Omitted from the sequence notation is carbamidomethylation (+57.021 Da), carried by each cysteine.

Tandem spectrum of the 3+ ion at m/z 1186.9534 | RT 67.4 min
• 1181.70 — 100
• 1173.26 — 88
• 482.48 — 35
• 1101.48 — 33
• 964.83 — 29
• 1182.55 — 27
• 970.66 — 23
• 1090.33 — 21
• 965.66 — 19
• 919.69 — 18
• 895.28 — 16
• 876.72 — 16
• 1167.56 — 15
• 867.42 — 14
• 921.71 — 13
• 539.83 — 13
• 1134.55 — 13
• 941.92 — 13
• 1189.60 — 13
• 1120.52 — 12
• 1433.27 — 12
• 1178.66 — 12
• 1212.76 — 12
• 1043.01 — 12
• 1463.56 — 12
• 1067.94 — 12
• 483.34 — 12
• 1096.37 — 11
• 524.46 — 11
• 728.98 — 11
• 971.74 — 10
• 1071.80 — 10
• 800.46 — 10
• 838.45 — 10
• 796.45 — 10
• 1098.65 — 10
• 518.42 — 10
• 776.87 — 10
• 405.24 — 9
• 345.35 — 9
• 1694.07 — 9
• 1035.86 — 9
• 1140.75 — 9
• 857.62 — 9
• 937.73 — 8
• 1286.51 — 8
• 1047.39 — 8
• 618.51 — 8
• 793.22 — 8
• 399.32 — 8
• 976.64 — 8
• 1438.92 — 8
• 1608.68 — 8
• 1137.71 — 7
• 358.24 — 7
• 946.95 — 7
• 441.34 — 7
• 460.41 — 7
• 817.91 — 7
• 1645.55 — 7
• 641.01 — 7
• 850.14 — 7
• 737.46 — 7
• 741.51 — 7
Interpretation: (+43.01)-GSADRLTLIQGGPAGATTGVAAAATGQSAPAGGTVHAVR
Assignment confidence: 0.30
Not ruled out: anything else (confidence 0.70)
Observed mass: 3557.838 Da
Assignments: y(4) (482.48) | y(10) (964.83) | b(9) (970.66) | y(25)++ (1090.33) | y(10) M+1 (965.66) | y(9) (867.42) | b(12) (1212.76) | y(4) M+1 (483.34) | b(37)+++ (1096.37) | b(9) M+1 (971.74) | y(8) (796.45) | b(10) (1098.65) | y(11)++ (518.42) | y(3) (345.35) | y(11) (1035.86) | b(8) (857.62) | y(30)-H2O++ (1286.51) | b(11)-H2O (1137.71)

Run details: The sample originates from Methylorubrum extorquens PA1. Sample conditions: strain: PA1; material: bacterial cells. Proteins were proteolysed with trypsin. Fragmentation: HCD; instrument: Orbitrap Fusion. Fragment tolerance: 0.5 m/z.